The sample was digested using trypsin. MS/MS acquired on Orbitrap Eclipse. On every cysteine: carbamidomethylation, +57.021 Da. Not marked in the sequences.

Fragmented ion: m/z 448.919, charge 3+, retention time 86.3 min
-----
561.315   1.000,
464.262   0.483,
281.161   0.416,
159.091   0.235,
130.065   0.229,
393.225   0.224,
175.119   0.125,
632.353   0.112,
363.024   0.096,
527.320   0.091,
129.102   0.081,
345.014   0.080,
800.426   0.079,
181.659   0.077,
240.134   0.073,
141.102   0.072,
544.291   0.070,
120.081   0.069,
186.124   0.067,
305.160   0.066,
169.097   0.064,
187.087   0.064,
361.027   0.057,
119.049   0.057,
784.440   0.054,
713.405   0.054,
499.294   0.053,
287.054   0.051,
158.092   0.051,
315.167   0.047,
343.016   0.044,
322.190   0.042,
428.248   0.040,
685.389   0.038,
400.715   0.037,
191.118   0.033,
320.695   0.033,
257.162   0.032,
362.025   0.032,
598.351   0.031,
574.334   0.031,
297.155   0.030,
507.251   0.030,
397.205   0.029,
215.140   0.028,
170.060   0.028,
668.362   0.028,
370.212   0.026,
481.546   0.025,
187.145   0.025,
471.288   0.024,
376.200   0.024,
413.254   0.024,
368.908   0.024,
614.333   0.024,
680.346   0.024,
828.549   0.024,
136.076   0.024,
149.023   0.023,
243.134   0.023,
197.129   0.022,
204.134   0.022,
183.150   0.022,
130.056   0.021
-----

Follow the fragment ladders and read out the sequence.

Taking the precursor at m/z 448.919 with its charge of 3+, we get a neutral mass of 1343.735 Da.

Reading the y ions from the C-terminus, with water plus a proton (19.018) as the start:
y1 175.119: +156.101 = R
y2 322.190: +147.071 = F
y3 393.225: +71.035 = A
y4 464.262: +71.037 = A
y5 561.315: +97.053 = P
y6 632.353: +71.038 = A
Delta mass, final y ion to intact peptide (MH+): 712.39 = a gap, left open

b series, read from the N-terminus, starting from a proton (1.007):
b2 186.124: +185.117 = a gap that could be G + K
b3 315.167: +129.043 = E
b4 428.248: +113.081 = L/I
b5 527.320: +99.072 = V
b6 713.405: +186.085 = W
b7 784.440: +71.035 = A

Together the steps give <gap 185.117>ELVWAPAAFR, with each open stretch written as its mass. Read L as L or I.

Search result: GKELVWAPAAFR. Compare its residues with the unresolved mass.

GK weighs 185.116, for the gap of 185.117.
Its calculated mass is 1343.735 Da, and the precursor gives 1343.735.

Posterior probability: 99%
Fragment matches: 175.12 -> y1 | 322.19 -> y2 | 393.23 -> y3 | 464.26 -> y4 | 561.32 -> y5 | 281.16 -> y5 2+ | 632.35 -> y6 | 186.12 -> b2 | 315.17 -> b3 | 428.25 -> b4 | 527.32 -> b5 | 713.41 -> b6 | 784.44 -> b7 | 158.09 -> y1-NH3 | 305.16 -> y2-NH3 | 376.20 -> y3-NH3 | 544.29 -> y5-NH3 | 169.10 -> b2-NH3 | 297.16 -> b3-H2O | 215.14 -> internal EL-CO | 240.13 -> internal APA | 243.13 -> internal EL | 120.08 -> immonium F | 159.09 -> immonium W